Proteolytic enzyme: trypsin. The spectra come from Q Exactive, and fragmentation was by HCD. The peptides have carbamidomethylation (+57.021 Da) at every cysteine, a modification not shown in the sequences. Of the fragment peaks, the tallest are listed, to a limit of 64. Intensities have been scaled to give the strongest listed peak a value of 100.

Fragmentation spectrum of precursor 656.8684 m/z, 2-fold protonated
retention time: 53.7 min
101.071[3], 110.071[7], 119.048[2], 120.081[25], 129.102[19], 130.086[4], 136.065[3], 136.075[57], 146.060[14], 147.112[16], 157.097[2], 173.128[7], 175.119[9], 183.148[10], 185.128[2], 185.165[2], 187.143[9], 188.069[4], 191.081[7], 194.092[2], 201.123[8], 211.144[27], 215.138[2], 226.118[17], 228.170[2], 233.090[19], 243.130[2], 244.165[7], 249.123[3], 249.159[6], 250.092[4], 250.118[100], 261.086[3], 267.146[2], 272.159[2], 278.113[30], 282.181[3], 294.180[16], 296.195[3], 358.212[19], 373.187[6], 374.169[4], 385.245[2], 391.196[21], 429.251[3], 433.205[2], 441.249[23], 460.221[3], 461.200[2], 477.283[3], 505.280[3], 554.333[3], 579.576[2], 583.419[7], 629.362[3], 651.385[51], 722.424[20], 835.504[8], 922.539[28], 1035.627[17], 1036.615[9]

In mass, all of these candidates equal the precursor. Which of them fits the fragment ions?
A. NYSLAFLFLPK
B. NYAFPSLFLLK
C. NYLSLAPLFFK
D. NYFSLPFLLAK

The answer is C.

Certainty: 0.99
Fragment ions: y1 +K at 147.11; y2 +F at 294.18; y3 +F at 441.25; y4 +L at 554.33; y5 +P at 651.39; y6 +A at 722.42; y7 +L at 835.50; y8 +S at 922.54; y9 +L at 1035.63; b2 +NY at 278.11; b3 +L at 391.20; y1-H2O at 129.10; y1-NH3 at 130.09; b2-NH3 at 261.09; b3-H2O at 373.19; b3-NH3 at 374.17; b4-H2O at 460.22; b4-NH3 at 461.20; a2 at 250.12; int LS-CO at 173.13; int PL-CO at 183.15; int LA at 185.13; int LS at 201.12; int PL at 211.14; int SLA at 272.16; int LAP at 282.18; int PLF at 358.21; int LSLA at 385.25; int APLF at 429.25; int PLFF at 505.28; immonium F at 120.08; immonium Y at 136.08